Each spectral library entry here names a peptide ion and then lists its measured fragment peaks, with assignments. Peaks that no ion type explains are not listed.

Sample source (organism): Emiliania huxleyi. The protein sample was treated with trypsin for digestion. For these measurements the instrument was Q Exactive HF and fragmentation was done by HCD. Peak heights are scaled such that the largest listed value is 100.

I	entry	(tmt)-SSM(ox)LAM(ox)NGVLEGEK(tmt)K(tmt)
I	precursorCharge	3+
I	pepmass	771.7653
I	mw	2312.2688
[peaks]
230.170;100 cleaved tag
289.207;9 a1
317.203;16 b1
367.271;15 y2²⁺
376.240;10 a2
376.276;20 y1
404.235;13 b2
431.793;4 y3²⁺
460.303;40 y4²⁺
487.272;19 b3-CH4SO
524.825;6 y5²⁺
551.270;9 b3
572.361;8 y6-H2O²⁺
581.367;11 y6²⁺
600.356;17 b4-CH4SO
659.411;9 y8²⁺
664.354;7 b4
671.393;20 b5-CH4SO
716.432;5 y9²⁺
733.535;8 y2
735.391;4 b5
750.431;10 precursor-CH4SO³⁺
919.599;18 y4
1030.630;4 y5-H2O
1048.641;9 y5
1161.724;8 y6
Estimated probability: 99%

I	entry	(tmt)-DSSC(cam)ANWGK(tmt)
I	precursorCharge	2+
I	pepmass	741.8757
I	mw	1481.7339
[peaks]
133.043;1 immonium C(cam)
159.092;3 immonium W
230.170;100 cleaved tag
345.197;24 b1
376.276;20 y1
404.235;7 a2
432.230;8 b2
433.297;27 y2
491.266;3 a3
501.251;1 b3-H2O
519.261;4 b3
619.377;9 y3
651.296;5 a4
679.291;8 b4
722.334;3 a5
733.361;2 precursor-NH3²⁺
733.420;5 y4
750.329;4 b5
804.456;2 y5
836.376;1 a6
864.372;9 b6
964.485;1 y6
1022.456;3 a7
1050.452;4 b7
1051.517;1 y7
1138.549;3 y8
Estimated probability: 99%

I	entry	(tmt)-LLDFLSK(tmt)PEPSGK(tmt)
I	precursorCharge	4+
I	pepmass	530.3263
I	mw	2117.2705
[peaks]
102.055;3 immonium E
120.081;45 immonium F
157.097;4 internal-PS-CO
185.092;4 internal-PS
199.108;13 internal-PE-CO
227.103;9 internal-PE
230.170;100 cleaved tag
309.195;14 y4²⁺
315.260;7 a1
343.254;17 b1
376.276;28 y1
427.287;18 internal-SK(tmt)-H2O
433.297;17 y2
445.297;7 internal-SK(tmt)
456.338;6 b2
502.318;2 y3-H2O
520.330;17 y3
542.350;6 internal-SK(tmt)P
571.366;45 b3
599.373;2 y4-H2O
617.382;22 y4
638.408;4 b7²⁺
690.440;3 a4
718.434;12 b4
843.478;2 y6
Estimated probability: 99%